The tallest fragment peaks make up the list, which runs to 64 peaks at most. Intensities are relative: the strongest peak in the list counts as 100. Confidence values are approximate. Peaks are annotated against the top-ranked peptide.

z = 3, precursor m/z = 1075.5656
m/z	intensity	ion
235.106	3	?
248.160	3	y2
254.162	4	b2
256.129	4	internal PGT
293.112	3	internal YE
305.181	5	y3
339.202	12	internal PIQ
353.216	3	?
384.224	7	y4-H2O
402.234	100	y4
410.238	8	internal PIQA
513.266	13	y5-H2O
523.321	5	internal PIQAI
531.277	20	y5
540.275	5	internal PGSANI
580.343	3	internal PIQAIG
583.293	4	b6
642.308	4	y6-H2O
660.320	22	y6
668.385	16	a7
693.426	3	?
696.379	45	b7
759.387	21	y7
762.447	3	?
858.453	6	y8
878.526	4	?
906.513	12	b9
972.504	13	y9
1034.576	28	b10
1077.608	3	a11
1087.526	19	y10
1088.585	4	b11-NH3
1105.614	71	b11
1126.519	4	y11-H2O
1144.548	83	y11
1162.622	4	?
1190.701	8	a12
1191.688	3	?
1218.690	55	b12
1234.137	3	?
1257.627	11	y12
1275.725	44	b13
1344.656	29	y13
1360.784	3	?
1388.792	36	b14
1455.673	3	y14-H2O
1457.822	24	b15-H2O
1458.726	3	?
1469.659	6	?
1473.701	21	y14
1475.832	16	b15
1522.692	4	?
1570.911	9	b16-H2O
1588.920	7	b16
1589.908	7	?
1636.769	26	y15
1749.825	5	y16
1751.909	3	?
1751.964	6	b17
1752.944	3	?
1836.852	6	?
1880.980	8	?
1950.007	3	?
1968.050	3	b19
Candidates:
* RPGSANIPIQAIGLSLYESLGDNVVEEPGTK: 0.99
Chemical formula: C141H230N38O48; Monoisotopic mass: 3223.6725 Da; Precursor mass error: +0.8 ppm; Matched intensity: 92%; Cleavages seen: 24 of 30; Protein match: Uncharacterized protein (SMACR_03263, A0A8S9A4U6); Residues: 52-82; Organism: Sordaria macrospora

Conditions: Sample from Sordaria macrospora. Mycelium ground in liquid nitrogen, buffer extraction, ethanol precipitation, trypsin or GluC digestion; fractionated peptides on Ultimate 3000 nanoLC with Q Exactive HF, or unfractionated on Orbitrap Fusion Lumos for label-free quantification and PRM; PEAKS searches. The sample: strain: R19027 (wild type); genotype: wild type; genome: PRJNA391581; material: mycelium; time: 7 days; medium: BMM liquid medium; method: trypsin digestion, pH 8. The peptides come from proteins digested with trypsin.